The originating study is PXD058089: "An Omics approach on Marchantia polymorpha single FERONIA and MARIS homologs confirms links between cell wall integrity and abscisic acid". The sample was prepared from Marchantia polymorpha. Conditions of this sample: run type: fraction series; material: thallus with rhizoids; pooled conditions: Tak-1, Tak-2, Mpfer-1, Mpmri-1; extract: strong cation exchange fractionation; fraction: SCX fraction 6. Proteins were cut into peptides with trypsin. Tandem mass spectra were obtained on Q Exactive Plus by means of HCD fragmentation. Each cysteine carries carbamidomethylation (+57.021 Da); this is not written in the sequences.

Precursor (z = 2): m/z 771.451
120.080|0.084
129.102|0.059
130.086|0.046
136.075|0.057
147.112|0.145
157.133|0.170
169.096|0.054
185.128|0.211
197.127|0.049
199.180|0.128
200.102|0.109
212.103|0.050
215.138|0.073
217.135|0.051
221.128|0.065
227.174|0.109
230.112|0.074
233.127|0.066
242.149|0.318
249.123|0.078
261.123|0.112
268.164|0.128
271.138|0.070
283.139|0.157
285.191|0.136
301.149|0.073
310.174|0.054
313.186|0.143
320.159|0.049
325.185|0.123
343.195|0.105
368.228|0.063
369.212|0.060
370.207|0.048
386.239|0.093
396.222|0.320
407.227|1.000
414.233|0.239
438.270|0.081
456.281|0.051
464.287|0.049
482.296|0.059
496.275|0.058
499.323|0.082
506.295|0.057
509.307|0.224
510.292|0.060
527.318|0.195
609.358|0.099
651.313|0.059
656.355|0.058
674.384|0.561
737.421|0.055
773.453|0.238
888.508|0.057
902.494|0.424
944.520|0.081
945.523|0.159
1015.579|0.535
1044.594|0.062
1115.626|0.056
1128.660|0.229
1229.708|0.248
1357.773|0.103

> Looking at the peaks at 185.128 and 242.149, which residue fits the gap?
The two peaks differ by 57.021; this matches glycine (G), residue mass 57.021.

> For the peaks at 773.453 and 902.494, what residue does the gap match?
The observed gap, 129.041, agrees with the residue mass of glutamate (E), 129.043.

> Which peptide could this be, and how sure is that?
IAGATLIEVPAVPYK
Match confidence: 0.99

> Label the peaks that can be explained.
147.11 is y1 | 310.17 is y2 | 407.23 is y3 | 506.30 is y4 | 674.38 is y6 | 773.45 is y7 | 902.49 is y8 | 1015.58 is y9 | 1128.66 is y10 | 1229.71 is y11 | 1357.77 is y13 | 185.13 is b2 | 242.15 is b3 | 313.19 is b4 | 414.23 is b5 | 527.32 is b6 | 129.10 is y1-H2O | 130.09 is y1-NH3 | 396.22 is b5-H2O | 509.31 is b6-H2O | 157.13 is a2 | 285.19 is a4 | 386.24 is a5 | 499.32 is a6 | 169.10 is PA internal | 197.13 is VP internal | 199.18 is LI-CO internal | 200.10 is AGA internal | 212.10 is GAT-H2O internal | 215.14 is TL internal | 227.17 is LI internal | 230.11 is GAT internal | 233.13 is PY-CO internal | 261.12 is PY internal | 268.16 is VPA internal | 301.15 is AGAT internal | 343.20 is GATL internal | 136.08 is imm. Y

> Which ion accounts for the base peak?
It is y3 at m/z 407.227: the last 3 residues (PYK), charge 1+.